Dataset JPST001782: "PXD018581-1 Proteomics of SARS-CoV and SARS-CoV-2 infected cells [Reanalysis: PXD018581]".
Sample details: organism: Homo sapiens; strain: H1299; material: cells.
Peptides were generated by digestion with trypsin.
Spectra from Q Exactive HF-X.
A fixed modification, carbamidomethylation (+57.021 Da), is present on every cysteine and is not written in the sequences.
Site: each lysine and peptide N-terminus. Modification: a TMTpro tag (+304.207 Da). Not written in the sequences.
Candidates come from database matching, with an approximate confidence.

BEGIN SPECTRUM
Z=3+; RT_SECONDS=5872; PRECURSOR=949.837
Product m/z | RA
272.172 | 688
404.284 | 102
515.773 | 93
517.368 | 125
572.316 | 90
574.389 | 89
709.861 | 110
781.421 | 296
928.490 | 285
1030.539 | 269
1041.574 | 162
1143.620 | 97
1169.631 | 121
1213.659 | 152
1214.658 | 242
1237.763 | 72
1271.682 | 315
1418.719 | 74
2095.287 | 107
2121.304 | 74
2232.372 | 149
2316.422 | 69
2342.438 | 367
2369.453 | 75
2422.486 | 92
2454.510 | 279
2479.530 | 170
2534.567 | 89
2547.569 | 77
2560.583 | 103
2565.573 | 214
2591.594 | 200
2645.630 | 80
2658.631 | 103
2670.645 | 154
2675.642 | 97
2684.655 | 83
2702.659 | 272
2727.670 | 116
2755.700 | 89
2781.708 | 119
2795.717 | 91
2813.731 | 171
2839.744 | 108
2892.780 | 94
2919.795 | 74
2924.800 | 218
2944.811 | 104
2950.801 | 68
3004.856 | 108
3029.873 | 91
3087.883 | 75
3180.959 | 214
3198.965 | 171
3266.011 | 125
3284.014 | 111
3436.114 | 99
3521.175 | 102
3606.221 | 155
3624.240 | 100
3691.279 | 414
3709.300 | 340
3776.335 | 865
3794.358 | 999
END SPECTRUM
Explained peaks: 272.172 y2; 781.421 y7; 928.490 y8; 1041.574 y9; 1169.631 y10; 404.284 b1; 517.368 b2; 574.389 b3; 1030.539 b7; 1143.620 b8; 1214.658 b9; 1271.682 b10; 1418.719 b11
Candidate sequences:
- VLGPEDDLAGM(ox)FLQIFPLSPDPR | 0.99
Theoretical neutral mass: 2846.4849 Da; Explained intensity: 25%; Bonds covered: 13 of 22